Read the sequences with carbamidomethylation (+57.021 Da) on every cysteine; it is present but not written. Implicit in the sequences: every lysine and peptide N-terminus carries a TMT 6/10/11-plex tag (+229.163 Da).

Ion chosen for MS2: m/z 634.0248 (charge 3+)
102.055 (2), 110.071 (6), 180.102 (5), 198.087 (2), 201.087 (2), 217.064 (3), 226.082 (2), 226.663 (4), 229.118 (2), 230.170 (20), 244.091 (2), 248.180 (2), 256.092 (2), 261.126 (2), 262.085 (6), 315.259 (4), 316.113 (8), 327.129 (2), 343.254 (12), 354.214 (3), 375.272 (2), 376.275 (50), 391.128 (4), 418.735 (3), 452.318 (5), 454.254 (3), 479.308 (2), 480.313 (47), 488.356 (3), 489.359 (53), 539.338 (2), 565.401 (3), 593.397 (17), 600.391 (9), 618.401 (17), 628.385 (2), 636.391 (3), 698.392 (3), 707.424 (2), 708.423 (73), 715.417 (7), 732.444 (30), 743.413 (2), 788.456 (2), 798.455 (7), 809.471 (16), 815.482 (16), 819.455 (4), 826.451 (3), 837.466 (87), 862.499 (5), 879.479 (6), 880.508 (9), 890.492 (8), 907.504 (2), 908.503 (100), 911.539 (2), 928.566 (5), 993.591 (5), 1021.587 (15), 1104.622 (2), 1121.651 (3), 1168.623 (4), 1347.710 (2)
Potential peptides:
1) LHIDEALM(ox)NELK, 99%
Calculated monoisotopic mass: 1899.0541 Da; Precursor error: -0.8 ppm; Explained intensity: 90%; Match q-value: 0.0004; Order taken from the database: none
Peak labels: imm. E at 102.06; imm. H at 110.07; EA internal at 201.09; NE-H2O internal at 226.08; ID internal at 229.12; intact tag at 230.17; NE internal at 244.09; LM(ox) internal at 261.13; M(ox)N internal at 262.09; a(1)+ at 315.26; DEA internal at 316.11; b(1)+ at 343.25; y(1)+ at 376.28; M(ox)NE internal at 391.13; a(2)+ at 452.32; b(2)+ at 480.31; y(2)+ at 489.36; a(3)+ at 565.40; b(3)+ at 593.40; y(3)-H2O+ at 600.39; y(3)+ at 618.40; b(4)+ at 708.42; y(4)-NH3+ at 715.42; y(4)+ at 732.44; a(5)+ at 809.47; y(5)-CH4SO+ at 815.48; b(5)-H2O+ at 819.46; b(5)+ at 837.47; y(5)+ at 879.48; a(6)+ at 880.51; b(6)-H2O+ at 890.49; b(6)+ at 908.50; y(6)-CH4SO+ at 928.57; a(7)+ at 993.59; b(7)+ at 1021.59; b(8)-CH4SO+ at 1104.62; b(8)+ at 1168.62; b(10)-CH4SO+ at 1347.71

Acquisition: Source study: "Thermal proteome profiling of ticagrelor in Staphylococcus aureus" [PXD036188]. The sample derives from Staphylococcus aureus. Recorded for this sample: tmt mix: ticagrelor doses and temperatures (2D thermal proteome profiling). The digestion used trypsin. Run on Q Exactive.